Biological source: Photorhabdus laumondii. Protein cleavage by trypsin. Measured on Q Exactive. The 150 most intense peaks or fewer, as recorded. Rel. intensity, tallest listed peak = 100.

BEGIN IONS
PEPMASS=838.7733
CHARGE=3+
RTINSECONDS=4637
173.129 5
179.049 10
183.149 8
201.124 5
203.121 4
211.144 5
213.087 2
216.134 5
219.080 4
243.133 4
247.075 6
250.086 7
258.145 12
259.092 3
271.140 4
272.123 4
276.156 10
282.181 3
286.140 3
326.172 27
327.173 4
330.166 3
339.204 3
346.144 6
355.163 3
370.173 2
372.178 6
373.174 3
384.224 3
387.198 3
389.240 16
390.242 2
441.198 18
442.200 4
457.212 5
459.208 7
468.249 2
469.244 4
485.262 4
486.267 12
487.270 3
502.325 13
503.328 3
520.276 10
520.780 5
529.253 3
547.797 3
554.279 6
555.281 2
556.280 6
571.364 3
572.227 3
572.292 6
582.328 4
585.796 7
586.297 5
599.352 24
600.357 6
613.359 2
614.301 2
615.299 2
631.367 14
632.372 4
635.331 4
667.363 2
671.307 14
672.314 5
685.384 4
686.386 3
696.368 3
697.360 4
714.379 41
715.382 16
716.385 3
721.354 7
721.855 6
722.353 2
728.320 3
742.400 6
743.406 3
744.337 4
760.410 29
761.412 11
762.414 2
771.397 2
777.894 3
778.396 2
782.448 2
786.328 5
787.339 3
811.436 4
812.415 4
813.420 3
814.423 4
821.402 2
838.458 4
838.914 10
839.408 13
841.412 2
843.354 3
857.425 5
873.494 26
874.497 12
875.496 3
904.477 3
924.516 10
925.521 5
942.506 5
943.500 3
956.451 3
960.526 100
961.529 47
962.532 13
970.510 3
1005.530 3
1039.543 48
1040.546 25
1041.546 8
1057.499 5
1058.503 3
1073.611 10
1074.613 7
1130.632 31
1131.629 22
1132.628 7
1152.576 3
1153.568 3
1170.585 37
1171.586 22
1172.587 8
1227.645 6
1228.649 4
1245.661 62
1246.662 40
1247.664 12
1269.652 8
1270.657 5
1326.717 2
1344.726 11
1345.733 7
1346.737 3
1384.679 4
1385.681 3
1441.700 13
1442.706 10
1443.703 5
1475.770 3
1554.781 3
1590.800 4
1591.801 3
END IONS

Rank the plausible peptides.
SKGNVIDPLDMVDGISLEELLEK
Certainty: 99%
Next best: none

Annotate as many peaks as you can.
960.526 y8, 1245.661 y11, 1039.543 b10, 961.529 y8 13C, 714.379 b7, 1246.662 y11 13C, 1170.585 b11, 1130.632 y10, 760.410 y6, 326.172 int IDP, 873.494 y7, 1040.546 b10 13C, 599.352 b6, 1171.586 b11 13C, 1131.629 y10 13C, 441.198 int DPLD, 389.240 y3, 715.382 b7 13C, 631.367 y5, 671.307 int PLDMVD, 502.325 y4, 962.532 y8 13C2, 1441.700 b14, 874.497 y7 13C, 1247.664 y11 13C2, 258.145 y2-18, 486.267 b5, 761.412 y6 13C, 1344.726 y12, 520.276 b10(2+), 1442.706 b14 13C, 276.156 y2, 1073.611 y9, 924.516 b9, 1172.587 b11 13C2, 1041.546 b10 13C2, 183.149 int PL-28, 1269.652 b12, 721.354 b14(2+), 1345.733 y12 13C, 585.796 b11(2+), 459.208 int SLEE, 1132.628 y10 13C2, 1074.613 y9 13C, 600.357 b6 13C, 372.178 int LEE, 721.855 b14(2+) 13C, 742.400 y6-18, 556.280 int PLDMV, 247.075 int DM, 1227.645 y11-18, 346.144 int DMV, 672.314 int PLDMVD 13C, 520.780 b10(2+) 13C, 925.521 b9 13C, 201.124 int IS, 1270.657 b12 13C, 457.212 int PLDM, 173.129 int IS-28, 216.134 b2, 1443.703 b14 13C2, 586.297 b11(2+) 13C, 211.144 int PL, 811.436 b8, 271.140 int GNV, 243.133 int LE, 632.372 y5 13C, 442.200 int DPLD 13C, 1228.649 y11-18 13C, 635.331 b12(2+), 485.262 int LEEL, 272.123 int VDG, 1384.679 b13, 219.080 int DM-28, 327.173 int IDP 13C, 812.415 b16-18(2+), 1590.800 y14, 469.244 b5-17, 582.328 b6-17, 387.198 b4, 696.368 b7-18, 487.270 b5 13C, 875.496 y7 13C2, 373.174 int DGIS, 716.385 b7 13C2, 259.092 int EE, 286.140 int DGI, 1385.681 b13 13C, 384.224 int GNVI, 571.364 a6, 503.328 y4 13C, 1346.737 y12 13C2, 1591.801 y14 13C, 1475.770 y13, 686.386 a7, 1152.576 b11-18, 1554.781 b15, 330.166 int SLE, 777.894 b15(2+), 743.406 y6-18 13C, 1153.568 b11-18 13C, 390.242 y3 13C, 722.353 b14(2+) 13C2, 213.087 int DP, 613.359 y5-18, 1326.717 y12-18, 778.396 b15(2+) 13C, 762.414 y6 13C2, 370.173 b4-17

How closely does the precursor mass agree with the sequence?
The calculated value is m/z 838.7718, and the resulting error is +1.8 ppm.

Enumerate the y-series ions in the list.
y2, y3, y4, y5, y6, y7, y8, y9, y10, y11, y12, y13 and y14.